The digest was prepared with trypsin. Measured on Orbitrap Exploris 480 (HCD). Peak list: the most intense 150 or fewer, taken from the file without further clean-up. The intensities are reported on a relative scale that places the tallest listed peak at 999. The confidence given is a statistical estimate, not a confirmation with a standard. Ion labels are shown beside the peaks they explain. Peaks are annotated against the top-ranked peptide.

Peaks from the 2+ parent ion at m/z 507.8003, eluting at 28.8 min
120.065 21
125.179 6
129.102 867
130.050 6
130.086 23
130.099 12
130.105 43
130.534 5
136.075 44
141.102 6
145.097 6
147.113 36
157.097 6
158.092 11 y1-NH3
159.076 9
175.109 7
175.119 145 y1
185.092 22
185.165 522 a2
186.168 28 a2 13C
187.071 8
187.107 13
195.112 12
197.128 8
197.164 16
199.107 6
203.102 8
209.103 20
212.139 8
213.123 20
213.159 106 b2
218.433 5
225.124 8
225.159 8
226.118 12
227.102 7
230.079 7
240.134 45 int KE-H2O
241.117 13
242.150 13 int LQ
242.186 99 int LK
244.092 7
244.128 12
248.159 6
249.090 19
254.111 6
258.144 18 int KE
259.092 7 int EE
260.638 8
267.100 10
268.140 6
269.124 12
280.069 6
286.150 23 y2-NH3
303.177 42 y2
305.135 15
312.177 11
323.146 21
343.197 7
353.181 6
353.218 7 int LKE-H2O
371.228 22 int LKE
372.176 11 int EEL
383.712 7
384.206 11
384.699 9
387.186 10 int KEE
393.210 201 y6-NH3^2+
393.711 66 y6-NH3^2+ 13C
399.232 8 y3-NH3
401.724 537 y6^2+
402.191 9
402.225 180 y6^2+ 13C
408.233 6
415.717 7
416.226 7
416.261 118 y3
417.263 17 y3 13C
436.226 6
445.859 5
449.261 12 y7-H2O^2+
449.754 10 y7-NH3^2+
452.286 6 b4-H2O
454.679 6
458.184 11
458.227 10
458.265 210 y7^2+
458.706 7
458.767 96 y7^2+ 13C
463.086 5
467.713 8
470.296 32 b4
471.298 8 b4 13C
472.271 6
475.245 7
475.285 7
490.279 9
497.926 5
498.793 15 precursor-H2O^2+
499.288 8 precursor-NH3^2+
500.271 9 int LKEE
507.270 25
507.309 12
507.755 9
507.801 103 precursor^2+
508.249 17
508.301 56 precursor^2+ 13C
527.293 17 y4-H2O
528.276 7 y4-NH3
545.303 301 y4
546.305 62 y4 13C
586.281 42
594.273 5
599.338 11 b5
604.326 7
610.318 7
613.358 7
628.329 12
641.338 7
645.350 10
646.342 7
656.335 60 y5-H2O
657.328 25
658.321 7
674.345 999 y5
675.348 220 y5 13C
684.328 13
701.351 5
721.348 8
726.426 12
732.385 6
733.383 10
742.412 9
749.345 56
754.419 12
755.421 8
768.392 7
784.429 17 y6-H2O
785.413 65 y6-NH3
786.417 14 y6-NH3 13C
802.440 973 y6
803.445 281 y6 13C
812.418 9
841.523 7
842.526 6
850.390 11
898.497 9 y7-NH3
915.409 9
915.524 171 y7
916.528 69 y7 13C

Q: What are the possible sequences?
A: VLKEELQR [99%]

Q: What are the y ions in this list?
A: y1, y2, y3, y4, y5, y6 and y7.

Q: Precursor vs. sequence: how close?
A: Theory gives m/z 507.8007; the error is then -0.9 ppm.

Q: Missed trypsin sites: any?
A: missed=1; after K3.